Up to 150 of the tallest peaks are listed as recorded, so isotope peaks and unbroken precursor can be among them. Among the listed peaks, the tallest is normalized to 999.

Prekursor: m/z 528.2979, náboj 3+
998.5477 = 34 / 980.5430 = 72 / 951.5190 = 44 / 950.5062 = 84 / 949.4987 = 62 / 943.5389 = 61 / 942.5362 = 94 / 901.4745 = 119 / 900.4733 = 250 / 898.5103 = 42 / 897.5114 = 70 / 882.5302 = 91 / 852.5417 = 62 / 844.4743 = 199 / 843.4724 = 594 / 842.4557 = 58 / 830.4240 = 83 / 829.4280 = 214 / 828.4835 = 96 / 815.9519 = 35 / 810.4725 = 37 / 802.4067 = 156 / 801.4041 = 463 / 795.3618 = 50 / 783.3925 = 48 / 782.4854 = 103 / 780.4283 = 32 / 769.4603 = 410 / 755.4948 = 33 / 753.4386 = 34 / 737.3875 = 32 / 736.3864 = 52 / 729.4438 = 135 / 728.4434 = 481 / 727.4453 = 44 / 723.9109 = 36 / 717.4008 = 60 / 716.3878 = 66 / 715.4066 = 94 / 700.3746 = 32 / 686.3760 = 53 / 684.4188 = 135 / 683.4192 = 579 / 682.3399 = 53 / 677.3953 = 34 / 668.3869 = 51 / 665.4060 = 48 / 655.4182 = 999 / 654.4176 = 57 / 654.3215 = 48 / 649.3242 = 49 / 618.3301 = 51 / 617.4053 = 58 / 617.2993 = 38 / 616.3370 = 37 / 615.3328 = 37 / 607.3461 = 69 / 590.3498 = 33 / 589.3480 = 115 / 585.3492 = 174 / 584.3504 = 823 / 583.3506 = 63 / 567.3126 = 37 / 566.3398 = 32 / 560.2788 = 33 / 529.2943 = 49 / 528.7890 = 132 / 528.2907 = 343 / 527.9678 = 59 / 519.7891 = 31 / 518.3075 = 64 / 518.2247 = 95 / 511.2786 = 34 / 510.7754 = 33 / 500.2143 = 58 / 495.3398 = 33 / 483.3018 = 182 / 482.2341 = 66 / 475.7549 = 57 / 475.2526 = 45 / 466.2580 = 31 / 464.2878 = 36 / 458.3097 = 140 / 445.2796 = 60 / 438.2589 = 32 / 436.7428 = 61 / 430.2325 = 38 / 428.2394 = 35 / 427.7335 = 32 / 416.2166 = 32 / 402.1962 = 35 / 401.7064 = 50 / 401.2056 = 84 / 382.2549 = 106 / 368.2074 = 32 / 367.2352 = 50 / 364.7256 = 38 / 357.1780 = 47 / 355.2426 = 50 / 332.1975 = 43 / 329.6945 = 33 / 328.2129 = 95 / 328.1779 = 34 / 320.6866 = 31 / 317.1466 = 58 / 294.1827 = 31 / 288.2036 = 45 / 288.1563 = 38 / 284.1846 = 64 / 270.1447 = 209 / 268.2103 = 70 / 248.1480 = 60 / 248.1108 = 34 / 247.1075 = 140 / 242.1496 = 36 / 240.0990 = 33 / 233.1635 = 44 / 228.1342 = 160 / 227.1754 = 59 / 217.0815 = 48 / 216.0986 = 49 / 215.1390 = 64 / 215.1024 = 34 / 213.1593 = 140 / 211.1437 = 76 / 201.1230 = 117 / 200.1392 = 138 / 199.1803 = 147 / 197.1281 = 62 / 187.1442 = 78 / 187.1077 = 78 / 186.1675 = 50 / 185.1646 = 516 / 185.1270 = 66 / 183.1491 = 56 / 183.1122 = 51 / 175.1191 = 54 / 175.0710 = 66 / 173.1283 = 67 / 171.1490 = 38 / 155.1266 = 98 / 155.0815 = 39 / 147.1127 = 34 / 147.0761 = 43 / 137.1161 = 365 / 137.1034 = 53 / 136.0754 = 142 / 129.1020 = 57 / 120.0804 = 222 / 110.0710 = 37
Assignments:
m/z 120.0804: Imm-F
m/z 137.1161: y1-H2O
m/z 155.1266: y1
m/z 268.2103: y2
m/z 284.1846: b2
m/z 317.1466: int TTN
m/z 382.2549: y3
m/z 401.2056: b7^2
m/z 401.7064: b7^2 isotope
m/z 416.2166: int VTTN
m/z 430.2325: int TTNL
m/z 438.2589: b4
m/z 483.3018: y4
m/z 566.3398: y5-H2O
m/z 567.3126: b5-H2O
m/z 584.3504: y5
m/z 585.3492: y5 isotope
m/z 665.4060: y6-H2O
m/z 683.4192: y6
m/z 684.4188: y6 isotope
m/z 686.3760: b6
m/z 782.4854: y7
m/z 783.3925: b7-H2O
m/z 801.4041: b7
m/z 802.4067: b7 isotope
m/z 897.5114: y8
m/z 898.5103: y8 isotope
m/z 900.4733: b8
m/z 901.4745: b8 isotope
m/z 980.5430: y9-H2O
Proposed sequence: FK[Label:13C(6)15N(2)]GPFTDVVTTNLK[Label:13C(6)15N(2)] (confidence 99%)
Mods: a heavy SILAC label on K2 and a heavy SILAC label on K14; Molecular formula: C61[13C]12H115N13[15N]4O21; Theoretical neutral mass: 1581.8737 Da; Precursor error: -1.2 ppm; Share of listed intensity explained: 30%; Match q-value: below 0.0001; Species: Homo sapiens; Measured neutral mass: 1581.872 Da; Order taken from the database: F1-K2, G3-P4, F5-T6

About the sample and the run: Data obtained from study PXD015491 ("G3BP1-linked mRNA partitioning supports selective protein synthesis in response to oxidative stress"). The biological source of the sample is Homo sapiens. Recorded for this sample: strain: PC-3; material: cells; extract: streptavidin pull-down of APEX-biotinylated proteins; silac mix: light empty-vector APEX control and heavy APEX-G3BP1. Digestion: trypsin. Fragment spectra were generated by HCD and measured on Orbitrap Fusion Lumos.